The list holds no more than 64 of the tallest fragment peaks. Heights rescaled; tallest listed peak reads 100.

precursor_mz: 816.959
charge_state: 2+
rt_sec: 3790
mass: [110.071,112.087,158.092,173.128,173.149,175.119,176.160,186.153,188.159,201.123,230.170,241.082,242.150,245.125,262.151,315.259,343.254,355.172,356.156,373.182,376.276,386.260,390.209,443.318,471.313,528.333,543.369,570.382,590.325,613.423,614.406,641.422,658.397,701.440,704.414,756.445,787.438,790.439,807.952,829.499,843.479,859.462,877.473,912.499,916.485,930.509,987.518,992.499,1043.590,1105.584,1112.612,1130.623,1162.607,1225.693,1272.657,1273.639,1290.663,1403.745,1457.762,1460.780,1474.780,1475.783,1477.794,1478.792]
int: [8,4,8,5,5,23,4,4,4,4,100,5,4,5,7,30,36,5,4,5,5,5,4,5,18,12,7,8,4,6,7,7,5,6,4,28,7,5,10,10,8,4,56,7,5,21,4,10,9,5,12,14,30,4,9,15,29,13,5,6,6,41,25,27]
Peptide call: [+229.1629]-IQGLDSSLSLQSR, high, 99%
Intensity explained: 71%; Order not fixed by the main ion series: none
What each peak is: {"112.087": "imm R-17", "158.092": "y1-17", "173.128": "int SL-28", "175.119": "y1", "201.123": "int SL", "230.170": "cleaved tag", "242.150": "int LQ", "245.125": "y2-17", "262.151": "y2", "315.259": "a1", "343.254": "b1", "373.182": "y3-17", "390.209": "y3", "443.318": "a2", "471.313": "b2", "528.333": "b3", "590.325": "y5", "613.423": "a4", "641.422": "b4", "756.445": "b5", "790.439": "y7", "807.952": "p-18(2+)", "843.479": "b6", "859.462": "y8-18", "877.473": "y8", "912.499": "b7-18", "930.509": "b7", "992.499": "y9", "1043.590": "b8", "1105.584": "y10", "1112.612": "b9-18", "1130.623": "b9", "1162.607": "y11", "1225.693": "b10-18", "1272.657": "y12-18", "1273.639": "y12-17", "1290.663": "y12"}

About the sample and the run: In terms of species, the sample is from Homo sapiens. Experimental condition: strain: HEK293; material: cell lysate; treatment: anti-myc co-immunoprecipitation (PMP22 bait); extract: anti-myc immunoprecipitate; method: TMT 6-plex, MudPIT LC-MS/MS. The peptides result from digestion with trypsin. MS/MS fragmentation: HCD.